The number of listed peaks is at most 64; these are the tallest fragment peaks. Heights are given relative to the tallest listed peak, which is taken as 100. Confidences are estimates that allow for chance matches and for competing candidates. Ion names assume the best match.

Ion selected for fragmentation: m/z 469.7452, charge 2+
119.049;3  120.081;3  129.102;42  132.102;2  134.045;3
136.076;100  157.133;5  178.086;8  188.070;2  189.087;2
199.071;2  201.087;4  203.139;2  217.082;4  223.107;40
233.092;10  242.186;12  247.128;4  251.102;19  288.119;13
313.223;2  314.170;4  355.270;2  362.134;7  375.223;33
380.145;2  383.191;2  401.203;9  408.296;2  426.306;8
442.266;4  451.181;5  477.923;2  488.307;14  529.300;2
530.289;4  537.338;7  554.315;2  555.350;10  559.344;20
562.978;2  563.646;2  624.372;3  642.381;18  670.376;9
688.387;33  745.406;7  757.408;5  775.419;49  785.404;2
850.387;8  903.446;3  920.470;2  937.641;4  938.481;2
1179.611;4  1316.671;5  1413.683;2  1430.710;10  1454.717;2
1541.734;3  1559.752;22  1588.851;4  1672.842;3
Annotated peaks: y1 +D = 134.05 | y2 +L = 247.13 | y3 +K = 375.22 | y4 +I = 488.31 | y5 +A = 559.34 | y6 +E = 688.39 | y7 +S = 775.42 | b2 +YS = 251.10 | b3 +E = 380.15 | b4 +A = 451.18 | y6-H2O = 670.38 | y7-H2O = 757.41 | b2-H2O = 233.09 | b3-H2O = 362.13 | a2 = 223.11 | p = 938.48 | int. SE-CO = 189.09 | int. SE-H2O = 199.07 | int. EA = 201.09 | int. SE = 217.08 | int. IK = 242.19 | int. SEA = 288.12 | int. AIK = 313.22 | int. EAI = 314.17 | int. IKL = 355.27 | int. SEAI = 401.20 | int. AIKL = 426.31 | int. EAIK = 442.27 | immonium Y = 136.08
Candidate: YSEAIKLD
Confidence: firm
Runners-up: none close
Mods: none
Mass error: +0.2 ppm
Taxon: Homo sapiens

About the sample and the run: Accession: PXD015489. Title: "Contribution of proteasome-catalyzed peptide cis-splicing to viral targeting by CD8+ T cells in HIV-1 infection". The sample material stems from Homo sapiens. Sample conditions: strain: C8166; material: T cell line cells; treatment: uninfected; extract: HLA class I-bound peptides (W6/32 immunoprecipitation). Digestion enzyme: none used. The experiment used Orbitrap Fusion Lumos as its mass spectrometer.